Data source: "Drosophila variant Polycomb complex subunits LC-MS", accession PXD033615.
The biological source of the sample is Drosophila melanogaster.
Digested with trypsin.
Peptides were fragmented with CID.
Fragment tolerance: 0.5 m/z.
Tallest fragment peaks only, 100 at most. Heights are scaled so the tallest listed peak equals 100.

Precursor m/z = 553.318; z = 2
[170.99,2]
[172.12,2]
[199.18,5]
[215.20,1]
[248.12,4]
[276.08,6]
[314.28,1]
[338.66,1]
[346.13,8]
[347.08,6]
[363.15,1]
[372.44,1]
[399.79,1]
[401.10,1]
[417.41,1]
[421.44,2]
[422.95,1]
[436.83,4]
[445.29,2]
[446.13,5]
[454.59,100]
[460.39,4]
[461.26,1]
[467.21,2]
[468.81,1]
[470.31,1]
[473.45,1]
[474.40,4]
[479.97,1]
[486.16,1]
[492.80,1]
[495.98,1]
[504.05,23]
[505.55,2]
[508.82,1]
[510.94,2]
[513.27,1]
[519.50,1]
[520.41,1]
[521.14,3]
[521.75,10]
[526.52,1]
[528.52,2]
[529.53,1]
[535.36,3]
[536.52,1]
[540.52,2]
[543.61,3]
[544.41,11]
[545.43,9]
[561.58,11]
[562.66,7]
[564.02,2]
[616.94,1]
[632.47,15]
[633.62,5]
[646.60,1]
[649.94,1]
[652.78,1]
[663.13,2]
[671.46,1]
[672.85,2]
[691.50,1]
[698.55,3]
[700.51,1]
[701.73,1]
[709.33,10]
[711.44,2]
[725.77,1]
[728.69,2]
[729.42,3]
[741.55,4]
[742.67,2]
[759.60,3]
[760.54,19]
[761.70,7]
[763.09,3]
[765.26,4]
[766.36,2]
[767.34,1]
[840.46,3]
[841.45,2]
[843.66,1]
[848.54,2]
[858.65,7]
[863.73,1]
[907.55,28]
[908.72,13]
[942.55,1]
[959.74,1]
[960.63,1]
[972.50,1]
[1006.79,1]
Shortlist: {"VVM(ox)QATLVTK": 0.99}
Elemental formula: C48H88N12O15S
Theoretical neutral mass: 1104.6213 Da
Backbone bonds with an ion: 8 of 9
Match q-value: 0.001
From protein: Jumonji, AT rich interactive domain protein 2 (Jarid2, Q9VT00)
Protein's organism: Drosophila melanogaster
Observed mass: 1104.621 Da
Residues whose order the peaks leave open: T9-K10
Fragment ions: [(454.59, "y8^2"), (907.55, "y8"), (504.05, "y9^2"), (760.54, "y7"), (632.47, "y6"), (908.72, "y8+i"), (561.58, "y5"), (346.13, "b3"), (858.65, "b8"), (761.70, "y7+i"), (199.18, "b2"), (633.62, "y6+i"), (248.12, "y2"), (741.55, "b7-H2O"), (460.39, "y4"), (474.40, "b4"), (840.46, "b8-H2O"), (759.60, "b7"), (742.67, "b7-H2O+i"), (461.26, "y4+i")]